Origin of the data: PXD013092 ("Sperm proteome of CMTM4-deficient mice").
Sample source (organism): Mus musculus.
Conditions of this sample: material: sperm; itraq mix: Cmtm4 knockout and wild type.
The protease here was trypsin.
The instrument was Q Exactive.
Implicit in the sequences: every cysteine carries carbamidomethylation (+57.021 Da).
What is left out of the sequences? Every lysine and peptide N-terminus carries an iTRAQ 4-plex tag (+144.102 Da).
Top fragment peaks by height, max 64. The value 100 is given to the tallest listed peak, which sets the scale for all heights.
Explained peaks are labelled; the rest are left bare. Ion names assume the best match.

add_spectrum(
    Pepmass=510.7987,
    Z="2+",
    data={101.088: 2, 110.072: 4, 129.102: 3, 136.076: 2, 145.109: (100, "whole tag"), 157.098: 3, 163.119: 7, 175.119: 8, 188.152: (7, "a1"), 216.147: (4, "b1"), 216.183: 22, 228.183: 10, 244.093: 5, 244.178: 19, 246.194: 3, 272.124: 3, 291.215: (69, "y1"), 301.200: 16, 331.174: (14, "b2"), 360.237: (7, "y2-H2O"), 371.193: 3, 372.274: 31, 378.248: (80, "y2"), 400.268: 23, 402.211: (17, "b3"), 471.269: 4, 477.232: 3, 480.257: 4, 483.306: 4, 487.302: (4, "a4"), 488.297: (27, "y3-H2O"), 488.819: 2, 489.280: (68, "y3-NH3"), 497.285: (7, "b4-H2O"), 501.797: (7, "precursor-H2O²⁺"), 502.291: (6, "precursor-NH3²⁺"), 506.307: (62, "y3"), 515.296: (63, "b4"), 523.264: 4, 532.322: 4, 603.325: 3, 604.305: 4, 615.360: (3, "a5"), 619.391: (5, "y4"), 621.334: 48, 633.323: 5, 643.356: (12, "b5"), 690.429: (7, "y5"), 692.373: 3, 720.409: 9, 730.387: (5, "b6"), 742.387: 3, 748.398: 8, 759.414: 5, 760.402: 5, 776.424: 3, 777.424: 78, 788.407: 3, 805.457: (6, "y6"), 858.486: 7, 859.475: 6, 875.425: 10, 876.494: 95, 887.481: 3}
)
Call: ADAIQSK
ID confidence: 0.99
Modifications: only the fixed ones; Elemental formula: C38[13C]6H77N11[15N]2O14; Error: -2.6 ppm; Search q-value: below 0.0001; Taxon: Mus musculus; Measured neutral mass: 1019.583 Da; Residues the ladder does not order: none